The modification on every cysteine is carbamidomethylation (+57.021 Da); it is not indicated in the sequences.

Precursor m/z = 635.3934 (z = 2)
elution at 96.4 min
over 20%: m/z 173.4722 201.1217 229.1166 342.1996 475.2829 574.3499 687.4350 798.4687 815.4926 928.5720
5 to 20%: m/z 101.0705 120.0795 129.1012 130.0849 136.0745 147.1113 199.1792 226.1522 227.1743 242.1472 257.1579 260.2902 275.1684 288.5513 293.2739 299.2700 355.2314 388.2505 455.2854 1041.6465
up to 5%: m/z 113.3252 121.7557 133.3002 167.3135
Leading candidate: DLLLQLVSLQK
Probability: 99%
Formula: C58H104N14O17
Intensity explained: 80%
Bonds covered: 9 of 10
Protein match: von Willebrand factor A domain-containing 5A-like protein (ROHU_030432, A0A498LRS0)
Residues: 658-668
Taxon: Labeo rohita
Neutral mass: 1268.772 Da
Residues the ladder does not order: D1-L2
Peaks accounted for:
b2	229.1166
a2	201.1217
y8	928.5720
b3	342.1996
y4	475.2829
y7	815.4926
y6	687.4350
y7-NH3	798.4687
y5	574.3499
internal LQ	242.1472
internal LL-CO	199.1792
internal LLQ	355.2314
y3	388.2505
y1	147.1113
y2	275.1684
y9	1041.6465
b4	455.2854
y1-H2O	129.1012
y1-NH3	130.0849
internal LL	227.1743
Imm-Q	101.0705
y2-H2O	257.1579

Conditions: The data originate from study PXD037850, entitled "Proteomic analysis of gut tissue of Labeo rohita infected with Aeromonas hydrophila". Source species: Labeo rohita. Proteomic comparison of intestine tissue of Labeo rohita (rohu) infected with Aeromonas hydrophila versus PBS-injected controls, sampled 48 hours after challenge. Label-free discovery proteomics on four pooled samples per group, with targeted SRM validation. The sample: material: intestine tissue; treatment: vehicle (PBS injection); time: 48 hours post infection. Proteins were proteolysed with trypsin. Mass spectrometer: Orbitrap Fusion. Fragmentation method: HCD.